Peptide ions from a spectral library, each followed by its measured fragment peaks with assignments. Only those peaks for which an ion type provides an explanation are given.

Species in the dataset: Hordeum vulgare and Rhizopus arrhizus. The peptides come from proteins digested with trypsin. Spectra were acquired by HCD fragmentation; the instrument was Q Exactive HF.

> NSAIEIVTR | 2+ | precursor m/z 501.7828
72.081[50] Imm-V,
84.044[23] Imm-E-18,
86.097[100] Imm-L/I,
87.055[18] a1,
174.087[25] a2,
175.118[27] y1,
202.082[49] b2,
273.118[29] b3,
488.315[26] y4,
617.360[48] y5,
730.446[28] y6,
801.476[16] y7
Match probability: 99%